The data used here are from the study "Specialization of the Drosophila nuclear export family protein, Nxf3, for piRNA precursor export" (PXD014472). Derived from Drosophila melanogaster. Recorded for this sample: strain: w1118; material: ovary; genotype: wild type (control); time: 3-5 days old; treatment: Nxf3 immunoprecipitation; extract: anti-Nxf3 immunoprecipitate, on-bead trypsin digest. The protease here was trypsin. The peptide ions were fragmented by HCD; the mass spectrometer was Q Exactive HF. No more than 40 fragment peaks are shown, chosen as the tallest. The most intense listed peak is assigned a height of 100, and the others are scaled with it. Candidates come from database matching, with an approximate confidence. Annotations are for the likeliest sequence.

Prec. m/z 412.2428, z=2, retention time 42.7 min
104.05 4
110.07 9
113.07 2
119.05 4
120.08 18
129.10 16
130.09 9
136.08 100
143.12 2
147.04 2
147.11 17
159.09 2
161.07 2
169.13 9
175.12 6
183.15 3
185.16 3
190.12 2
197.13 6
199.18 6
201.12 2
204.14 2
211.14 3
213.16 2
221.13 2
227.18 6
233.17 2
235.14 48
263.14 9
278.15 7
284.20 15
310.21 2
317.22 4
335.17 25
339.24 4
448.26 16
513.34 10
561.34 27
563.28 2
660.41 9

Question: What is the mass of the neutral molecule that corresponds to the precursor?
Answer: 822.471 Da, which is the difference m/z − 1.00728 multiplied by 2.

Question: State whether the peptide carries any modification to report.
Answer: No, none.

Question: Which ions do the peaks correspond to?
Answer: y1 147.11; y2 278.15; y3 335.17; y4 448.26; y5 561.34; y6 660.41; b2 263.14; y1-H2O 129.10; y1-NH3 130.09; a2 235.14; internal VL-CO 185.16; internal LL-CO 199.18; internal VL 213.16; internal LL 227.18; internal LLG 284.20; immonium M 104.05; immonium Y 136.08

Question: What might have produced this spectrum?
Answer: YVLLGMK (high, 99%)

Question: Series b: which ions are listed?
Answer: b2.